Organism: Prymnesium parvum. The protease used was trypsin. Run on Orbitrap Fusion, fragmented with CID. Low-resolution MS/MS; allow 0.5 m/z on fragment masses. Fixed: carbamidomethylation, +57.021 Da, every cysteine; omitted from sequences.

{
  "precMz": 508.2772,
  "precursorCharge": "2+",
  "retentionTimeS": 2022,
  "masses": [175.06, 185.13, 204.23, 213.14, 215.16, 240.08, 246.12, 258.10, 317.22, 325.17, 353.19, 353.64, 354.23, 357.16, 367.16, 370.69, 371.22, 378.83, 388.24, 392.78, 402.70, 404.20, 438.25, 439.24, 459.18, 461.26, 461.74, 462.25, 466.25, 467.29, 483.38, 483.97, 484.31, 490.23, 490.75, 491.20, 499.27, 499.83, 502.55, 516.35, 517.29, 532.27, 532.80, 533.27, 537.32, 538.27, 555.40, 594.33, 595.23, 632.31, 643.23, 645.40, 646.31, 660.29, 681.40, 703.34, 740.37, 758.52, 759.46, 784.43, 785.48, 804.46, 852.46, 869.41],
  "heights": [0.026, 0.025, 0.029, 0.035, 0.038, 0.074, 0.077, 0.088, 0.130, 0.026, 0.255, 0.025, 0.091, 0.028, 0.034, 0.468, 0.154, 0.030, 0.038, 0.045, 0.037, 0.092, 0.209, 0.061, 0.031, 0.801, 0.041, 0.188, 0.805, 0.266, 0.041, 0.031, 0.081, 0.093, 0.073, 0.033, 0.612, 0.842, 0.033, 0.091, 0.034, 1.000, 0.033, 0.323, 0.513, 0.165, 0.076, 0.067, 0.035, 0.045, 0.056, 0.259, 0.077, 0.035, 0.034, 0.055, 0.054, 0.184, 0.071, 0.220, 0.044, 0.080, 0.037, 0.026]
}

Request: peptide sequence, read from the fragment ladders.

A precursor at m/z 508.2772 with charge 2+ means a neutral mass of 1014.540 Da.

The y-ion series, read from the C-terminus, with a start of 19.018 (water plus a proton):
y1 175.06: +156.04 = R
y2 246.12: +71.06 = A
y3 317.22: +71.10 = A
y4 404.20: +86.98 = S
y5 461.26: +57.06 = G
y6 532.27: +71.01 = A
y7 645.40: +113.13 = L/I
y8 758.52: +113.12 = L/I
Gap between the last y ion and the whole peptide (MH+): 257.03 = maybe A + W, or C(+57.02) + P, or E + K/Q, or R + T; order not shown

b series | from N-terminus | start H+ (1.007):
b2 258.10: +257.09 = maybe A + W, or C(+57.02) + P, or E + K/Q, or R + T; order not shown
b3 371.22: +113.12 = L/I
b4 484.31: +113.09 = L/I
b5 555.40: +71.09 = A

These steps get as far as {257.09}LLAGSAAR, leaving the gaps open. L is written for L/I.

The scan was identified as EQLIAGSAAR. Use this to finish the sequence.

EQ accounts for the 257.09 gap (calc. 257.101).
Calculated mass 1014.546 Da; observed 1014.540 Da.

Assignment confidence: near certain, 99%
Ions assigned:
175.06  y1
240.08  b2-H2O
246.12  y2
258.10  b2
317.22  y3
353.19  b3-H2O
371.22  b3
404.20  y4
461.26  y5
466.25  b4-H2O
484.31  b4
499.27  prec-H2O(2+)
532.27  y6
537.32  b5-H2O
555.40  b5
594.33  b6-H2O
595.23  b6-H2O iso1
645.40  y7
646.31  y7 iso1
681.40  b7-H2O
740.37  y8-H2O
758.52  y8
759.46  y8 iso1